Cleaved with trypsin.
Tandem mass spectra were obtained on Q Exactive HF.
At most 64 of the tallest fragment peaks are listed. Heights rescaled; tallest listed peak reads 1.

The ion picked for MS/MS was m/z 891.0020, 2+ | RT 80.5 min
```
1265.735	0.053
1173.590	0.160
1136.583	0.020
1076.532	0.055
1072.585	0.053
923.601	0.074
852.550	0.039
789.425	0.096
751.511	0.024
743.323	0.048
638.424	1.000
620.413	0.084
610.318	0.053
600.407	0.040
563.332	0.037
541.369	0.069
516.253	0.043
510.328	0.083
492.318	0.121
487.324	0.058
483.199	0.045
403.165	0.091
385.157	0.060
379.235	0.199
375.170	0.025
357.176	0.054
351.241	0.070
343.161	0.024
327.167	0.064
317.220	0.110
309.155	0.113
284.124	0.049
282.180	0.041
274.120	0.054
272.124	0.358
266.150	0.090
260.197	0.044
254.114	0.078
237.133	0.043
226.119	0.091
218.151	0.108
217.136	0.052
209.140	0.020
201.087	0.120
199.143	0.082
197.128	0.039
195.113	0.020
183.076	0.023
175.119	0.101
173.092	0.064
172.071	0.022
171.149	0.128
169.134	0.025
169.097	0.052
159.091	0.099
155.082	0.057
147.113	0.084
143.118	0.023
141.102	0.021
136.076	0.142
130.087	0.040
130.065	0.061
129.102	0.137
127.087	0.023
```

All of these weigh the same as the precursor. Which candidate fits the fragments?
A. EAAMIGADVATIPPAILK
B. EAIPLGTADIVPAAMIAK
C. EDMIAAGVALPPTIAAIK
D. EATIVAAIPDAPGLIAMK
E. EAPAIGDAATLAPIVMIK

Candidate A. Series b and y, matched ions: 12 for A, 3 for B, 3 for C, 2 for D and 3 for E.

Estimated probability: 99%
Peaks accounted for:
ion	m/z
y6	638.424
b3	272.124
int(IPPA)	379.235
y1-H2O	129.102
int(PPAIL)	492.318
b2	201.087
b4	403.165
int(PPA)	266.150
y1	147.113
b3-H2O	254.114
y9	923.601
y5	541.369
a2	173.092
b4-H2O	385.157
int(IGAD)	357.176
int(AAM)	274.120
y13	1265.735
int(PA)	169.097
y2	260.197
b5	516.253
int(PAI)	282.180
y1-NH3	130.087
y8	852.550
a4	375.170
y7	751.511
int(GADV)	343.161
b2-H2O	183.076
int(PA-CO)	141.102
int(PP)	195.113